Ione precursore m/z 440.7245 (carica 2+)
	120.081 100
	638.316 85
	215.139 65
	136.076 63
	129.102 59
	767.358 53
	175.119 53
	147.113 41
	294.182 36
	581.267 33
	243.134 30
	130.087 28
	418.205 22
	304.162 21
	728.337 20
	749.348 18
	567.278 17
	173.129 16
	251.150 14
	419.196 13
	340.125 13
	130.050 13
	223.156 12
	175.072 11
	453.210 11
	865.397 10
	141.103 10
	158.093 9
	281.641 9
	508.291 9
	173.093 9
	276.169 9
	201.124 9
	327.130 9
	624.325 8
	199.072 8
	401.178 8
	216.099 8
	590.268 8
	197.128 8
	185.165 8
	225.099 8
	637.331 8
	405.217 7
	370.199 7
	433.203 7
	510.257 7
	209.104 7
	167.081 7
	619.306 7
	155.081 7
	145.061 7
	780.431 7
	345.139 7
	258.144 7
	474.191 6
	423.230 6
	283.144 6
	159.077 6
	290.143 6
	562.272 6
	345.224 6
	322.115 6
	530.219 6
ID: IEAGSEFK 99%
Modified residues: none
Formula: C39H61N9O14
Explained intensity: 51%
Order taken from the database: S5-E6
Identified fragments: imm(F) = 120.081, y(1)-18 = 129.102, y(1)-17 = 130.087, int GS = 145.061, y(1) = 147.113, a(2) = 215.139, int AGS = 216.099, b(2) = 243.134, y(2)-18 = 276.169, y(2) = 294.182, int EAGS = 345.139, y(3)-18 = 405.217, y(4) = 510.257, y(5) = 567.278, y(6) = 638.316, y(7)-18 = 749.348, y(7) = 767.358
Likely interfering peptide: DSHLHFYQDR, 3+, precursor 439.87. Ions: y(1) = 175.119, b(3) = 340.125, y(3) = 418.205, b(4) = 453.210, y(4) = 581.267, b(5) = 590.268, y(5) = 728.337, y(6) = 865.397

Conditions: Single run from the rat cardiomyoblast cell line H9c2, labelled GA. Sample conditions: strain: H9c2. Cleaved with trypsin. Peptide fragmentation: HCD.